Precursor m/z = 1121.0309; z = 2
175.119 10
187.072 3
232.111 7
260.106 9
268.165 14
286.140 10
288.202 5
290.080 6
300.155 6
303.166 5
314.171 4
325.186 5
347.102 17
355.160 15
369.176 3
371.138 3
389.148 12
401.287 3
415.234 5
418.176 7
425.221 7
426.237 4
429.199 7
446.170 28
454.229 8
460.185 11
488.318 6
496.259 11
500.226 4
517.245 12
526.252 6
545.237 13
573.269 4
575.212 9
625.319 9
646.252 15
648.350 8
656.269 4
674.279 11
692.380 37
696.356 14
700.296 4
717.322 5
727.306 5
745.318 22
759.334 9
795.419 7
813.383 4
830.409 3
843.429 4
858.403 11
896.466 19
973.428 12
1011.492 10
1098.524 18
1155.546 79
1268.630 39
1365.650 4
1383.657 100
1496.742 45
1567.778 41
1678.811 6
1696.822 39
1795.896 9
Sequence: VGEC(+57.02)VEAIDLGSDTFC(+57.02)SLIR (very strong, 99%)
Formula: C94H153N25O34S2 | Precursor error: +0.9 ppm | Intensity explained: 78% | Cleavages seen: 17 of 19 | Protein's organism: Psylliodes chrysocephalus
What each peak is:
175.12	y1
187.07	int(GE)
232.11	int(C(+57.02)V-CO)
260.11	int(C(+57.02)V)
286.14	b3
288.20	y2
290.08	int(EC(+57.02))
300.16	int(VEA)
314.17	int(EAI)
347.10	int(GEC(+57.02))
371.14	int(EC(+57.02)V-H2O)
389.15	int(EC(+57.02)V)
401.29	y3
418.18	a4
429.20	int(EAID)
446.17	b4
460.19	int(C(+57.02)VEA)
488.32	y4
517.25	a5
545.24	b5
648.35	y5
656.27	b6-H2O
674.28	b6
717.32	a7
727.31	b7-H2O
745.32	b7
795.42	y6
830.41	a8
858.40	b8
896.47	y7
973.43	b9
1011.49	y8
1098.52	y9
1155.55	y10
1268.63	y11
1365.65	y12-H2O
1383.66	y12
1496.74	y13
1567.78	y14
1678.81	y15-H2O
1696.82	y15
1795.90	y16

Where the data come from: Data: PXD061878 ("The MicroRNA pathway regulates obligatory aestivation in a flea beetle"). The sample comes from Psylliodes chrysocephalus. Sample details: material: whole body, adult females (pool of 4). Digestion was done with trypsin. MS instrument: Q Exactive | fragmentation: HCD.